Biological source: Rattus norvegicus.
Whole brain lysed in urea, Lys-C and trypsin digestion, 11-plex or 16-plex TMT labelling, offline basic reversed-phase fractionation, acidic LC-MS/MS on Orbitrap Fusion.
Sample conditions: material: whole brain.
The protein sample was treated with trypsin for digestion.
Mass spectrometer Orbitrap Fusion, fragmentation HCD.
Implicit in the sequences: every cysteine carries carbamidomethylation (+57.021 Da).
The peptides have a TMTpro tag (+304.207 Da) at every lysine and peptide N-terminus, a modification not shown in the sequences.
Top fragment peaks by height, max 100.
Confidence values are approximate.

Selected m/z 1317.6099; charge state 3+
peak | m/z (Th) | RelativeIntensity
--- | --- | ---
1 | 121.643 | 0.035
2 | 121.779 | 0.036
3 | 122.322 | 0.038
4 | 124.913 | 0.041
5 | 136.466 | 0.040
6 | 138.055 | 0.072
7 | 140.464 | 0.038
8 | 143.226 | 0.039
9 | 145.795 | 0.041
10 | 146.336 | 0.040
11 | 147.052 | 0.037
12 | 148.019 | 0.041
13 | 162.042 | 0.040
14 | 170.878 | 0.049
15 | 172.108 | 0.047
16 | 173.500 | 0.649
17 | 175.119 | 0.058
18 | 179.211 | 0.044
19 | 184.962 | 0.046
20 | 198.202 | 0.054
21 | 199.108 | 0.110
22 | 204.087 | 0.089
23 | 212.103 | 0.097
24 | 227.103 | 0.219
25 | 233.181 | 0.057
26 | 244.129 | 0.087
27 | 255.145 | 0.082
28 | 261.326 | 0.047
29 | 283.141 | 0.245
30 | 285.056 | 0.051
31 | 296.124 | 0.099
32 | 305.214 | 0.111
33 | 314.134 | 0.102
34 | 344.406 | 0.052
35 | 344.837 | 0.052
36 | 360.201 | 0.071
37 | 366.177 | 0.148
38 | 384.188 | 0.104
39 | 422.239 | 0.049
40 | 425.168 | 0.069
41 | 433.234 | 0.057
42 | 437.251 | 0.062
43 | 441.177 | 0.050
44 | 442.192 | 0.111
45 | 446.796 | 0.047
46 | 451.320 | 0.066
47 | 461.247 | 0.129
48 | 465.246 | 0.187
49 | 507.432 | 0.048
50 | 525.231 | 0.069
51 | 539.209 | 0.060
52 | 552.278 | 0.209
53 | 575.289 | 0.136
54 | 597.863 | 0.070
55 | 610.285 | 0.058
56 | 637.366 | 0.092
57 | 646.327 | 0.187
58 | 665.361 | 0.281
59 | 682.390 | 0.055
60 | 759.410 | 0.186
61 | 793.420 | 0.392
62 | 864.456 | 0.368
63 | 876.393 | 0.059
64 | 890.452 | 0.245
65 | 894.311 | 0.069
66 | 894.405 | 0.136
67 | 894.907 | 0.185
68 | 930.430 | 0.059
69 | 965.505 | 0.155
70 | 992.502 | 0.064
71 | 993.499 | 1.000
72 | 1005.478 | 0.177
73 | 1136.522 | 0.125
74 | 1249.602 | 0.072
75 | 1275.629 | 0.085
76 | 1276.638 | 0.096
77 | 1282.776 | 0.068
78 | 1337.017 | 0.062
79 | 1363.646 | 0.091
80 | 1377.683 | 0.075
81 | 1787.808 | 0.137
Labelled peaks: 175.119: y1, 199.108: internal TP, 212.103: internal GGP, 227.103: internal EP, 283.141: internal PGQ, 296.124: internal PES-H2O, 305.214: cleaved tag, 314.134: internal PES, 360.201: y3, 384.188: internal PGQT, 437.251: a1, 442.192: internal PESQ, 461.247: y4, 465.246: b1, 552.278: b2, 575.289: y5, 610.285: internal PGQTPE, 637.366: a3, 646.327: y6, 665.361: b3, 759.410: y7, 793.420: b4, 864.456: b5, 890.452: y8, 965.505: a6, 993.499: b6, 1005.478: y9, 1136.522: y10, 1249.602: y11, 1275.629: b9, 1276.638: b9 isotope, 1363.646: y12, 1787.808: y16-CH4SO
Peptide matches:
- CSLQAEPGQTPESQGGPAPEM(ox)DNLMDMLANTQGR [0.90]
Elemental formula: C154[13C]7H261N45[15N]2O60S4
Cleavages seen: 18 of 33
Protein: Purkinje cell protein 2 (Pcp2, A0A8I5ZW35)